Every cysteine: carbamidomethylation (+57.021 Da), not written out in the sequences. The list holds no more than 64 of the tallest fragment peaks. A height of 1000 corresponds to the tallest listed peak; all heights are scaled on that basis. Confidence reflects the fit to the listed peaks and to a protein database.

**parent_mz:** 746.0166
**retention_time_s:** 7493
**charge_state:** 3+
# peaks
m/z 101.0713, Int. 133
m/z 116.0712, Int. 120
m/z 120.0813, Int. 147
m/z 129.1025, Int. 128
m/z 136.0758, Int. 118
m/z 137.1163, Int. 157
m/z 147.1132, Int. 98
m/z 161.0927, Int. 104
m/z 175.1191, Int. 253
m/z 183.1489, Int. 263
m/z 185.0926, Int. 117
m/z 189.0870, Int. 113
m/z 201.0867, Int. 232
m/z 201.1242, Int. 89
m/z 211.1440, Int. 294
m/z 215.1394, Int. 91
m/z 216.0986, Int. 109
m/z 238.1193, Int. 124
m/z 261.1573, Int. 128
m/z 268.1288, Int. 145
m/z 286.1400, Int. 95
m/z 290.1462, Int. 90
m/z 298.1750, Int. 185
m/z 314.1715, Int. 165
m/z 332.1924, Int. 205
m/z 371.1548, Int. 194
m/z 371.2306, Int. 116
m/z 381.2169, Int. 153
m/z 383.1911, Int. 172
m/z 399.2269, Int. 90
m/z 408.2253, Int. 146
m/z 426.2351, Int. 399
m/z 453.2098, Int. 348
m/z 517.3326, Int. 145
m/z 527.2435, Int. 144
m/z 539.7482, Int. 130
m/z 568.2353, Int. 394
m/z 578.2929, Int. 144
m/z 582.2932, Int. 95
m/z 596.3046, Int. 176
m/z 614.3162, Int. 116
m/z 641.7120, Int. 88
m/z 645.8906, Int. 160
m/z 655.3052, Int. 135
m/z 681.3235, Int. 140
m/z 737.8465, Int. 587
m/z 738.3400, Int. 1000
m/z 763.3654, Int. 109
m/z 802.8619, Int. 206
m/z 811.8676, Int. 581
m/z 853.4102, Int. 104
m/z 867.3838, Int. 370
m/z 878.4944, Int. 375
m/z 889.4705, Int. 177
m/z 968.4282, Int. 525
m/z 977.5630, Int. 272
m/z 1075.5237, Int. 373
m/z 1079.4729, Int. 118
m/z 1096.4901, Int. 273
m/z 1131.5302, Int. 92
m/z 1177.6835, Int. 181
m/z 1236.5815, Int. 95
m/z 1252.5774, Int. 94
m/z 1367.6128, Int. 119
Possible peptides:
- STPLSQPSAN(+0.98)GVQTEGLDYDR, firm
Modifications: deamidation on N10
Molecular formula: C93H146N26O38
Monoisotopic mass: 2235.0291 Da
Matched intensity: 61%
Bonds covered: 15 of 20
Protein: Protein enabled homolog (ENAH, Q8N8S7)
Residues: 537-557
Taxon: Homo sapiens
Order not fixed by the main ion series: S1-T2, S5-Q6, P7-A9, G11-V12
Explained peaks:
101.07 → immonium Q
136.08 → immonium Y
161.09 → a2
175.12 → y1
183.15 → int. PL-CO
185.09 → int. PS
189.09 → b2
201.12 → int. LS
211.14 → int. PL
216.10 → int. SQ
268.13 → b3-H2O
286.14 → b3
290.15 → y2
298.18 → int. PLS
371.15 → int. PSAN(+0.98)
371.23 → a4
381.22 → b4-H2O
399.23 → b4
426.24 → int. PLSQ
453.21 → y3
527.24 → int. PSAN(+0.98)GV
539.75 → y9-H2O 2+
568.24 → y4
596.30 → b6-H2O
614.32 → b6
681.32 → y5
738.34 → y6
802.86 → y15-H2O 2+
811.87 → y15 2+
867.38 → y7
968.43 → y8
1079.47 → y9-NH3
1096.49 → y9
1252.58 → y11
1367.61 → y12

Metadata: Taxon: Homo sapiens. Proteins were proteolysed with trypsin. Precursors were fragmented using HCD.